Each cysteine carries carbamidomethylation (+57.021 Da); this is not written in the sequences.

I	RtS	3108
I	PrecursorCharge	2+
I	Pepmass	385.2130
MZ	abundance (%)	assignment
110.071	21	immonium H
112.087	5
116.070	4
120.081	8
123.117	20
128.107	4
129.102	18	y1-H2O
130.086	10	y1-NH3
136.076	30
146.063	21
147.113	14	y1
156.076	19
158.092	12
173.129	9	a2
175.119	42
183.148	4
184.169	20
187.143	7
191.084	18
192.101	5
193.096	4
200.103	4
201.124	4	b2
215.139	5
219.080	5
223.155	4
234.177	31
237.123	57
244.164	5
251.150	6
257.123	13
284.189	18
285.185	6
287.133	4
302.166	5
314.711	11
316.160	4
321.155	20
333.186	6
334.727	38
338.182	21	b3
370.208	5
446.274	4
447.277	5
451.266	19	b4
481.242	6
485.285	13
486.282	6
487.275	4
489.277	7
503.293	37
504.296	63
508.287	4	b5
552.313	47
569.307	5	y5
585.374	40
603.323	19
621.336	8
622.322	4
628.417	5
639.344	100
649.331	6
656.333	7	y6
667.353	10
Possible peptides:
1) LSHLGDK | probable
PTMs: none; Theoretical neutral mass: 768.4130 Da; Share of listed intensity explained: 13%; Bond coverage: 6 of 6; Neutral mass: 768.411 Da; Order taken from the database: none

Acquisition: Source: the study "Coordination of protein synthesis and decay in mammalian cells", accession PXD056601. The biological source of the sample is Mus musculus. Cleavage enzyme: trypsin. Fragmentation was carried out by HCD, with Orbitrap Exploris 480 as the instrument.